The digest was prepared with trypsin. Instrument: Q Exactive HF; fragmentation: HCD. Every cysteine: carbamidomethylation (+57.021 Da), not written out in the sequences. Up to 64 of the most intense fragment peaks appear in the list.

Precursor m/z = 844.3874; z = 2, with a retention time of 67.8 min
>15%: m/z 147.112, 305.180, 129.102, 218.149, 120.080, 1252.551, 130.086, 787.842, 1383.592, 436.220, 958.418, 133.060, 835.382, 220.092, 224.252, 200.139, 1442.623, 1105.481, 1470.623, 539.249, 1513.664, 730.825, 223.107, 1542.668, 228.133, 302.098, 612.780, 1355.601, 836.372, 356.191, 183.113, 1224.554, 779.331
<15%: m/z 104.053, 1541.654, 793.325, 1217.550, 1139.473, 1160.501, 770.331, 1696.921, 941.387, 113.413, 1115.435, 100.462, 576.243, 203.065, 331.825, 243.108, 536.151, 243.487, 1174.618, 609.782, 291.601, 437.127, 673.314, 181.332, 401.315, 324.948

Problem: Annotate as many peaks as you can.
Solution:
y1 +K	147.112
y2 +A	218.149
y3 +S	305.180
y4 +M	436.220
y10	1217.550
y12^2+ +QD	730.825
y13^2+ +N	787.842
b2 +IN	228.133
b3 +Q	356.191
b8	958.418
b9 +F	1105.481
b10 +F	1252.551
b11 +M	1383.592
b12 +S	1470.623
b13 +A	1541.654
y1-18	129.102
y1-17	130.086
y12-18	1442.623
y13-17^2+	779.331
b8-17	941.387
a2	200.139
a10	1224.554
a11	1355.601
a13	1513.664
prec-18^2+	835.382
internal-NQ	243.108
immonium M	104.053
immonium F	120.080
b13 13C	1542.668

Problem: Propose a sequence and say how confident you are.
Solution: {"INQDTDRDFFMSAK": "confident, 99%"}

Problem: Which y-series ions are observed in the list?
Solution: y1, y2, y3, y4, y10, y12 and y13.

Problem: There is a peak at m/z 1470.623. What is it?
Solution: Identity of m/z 1470.623: b12 - the first 12 residues (INQDTDRDFFMS), charge 1+.

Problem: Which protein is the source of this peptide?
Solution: ATP-dependent Clp protease proteolytic subunit 5, chloroplastic (CLPP5, Q9S834, Arabidopsis thaliana), residues 260 to 273; number of other genes with the same peptide: 1.

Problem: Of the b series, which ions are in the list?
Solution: b2, b3, b8, b9, b10, b11, b12 and b13.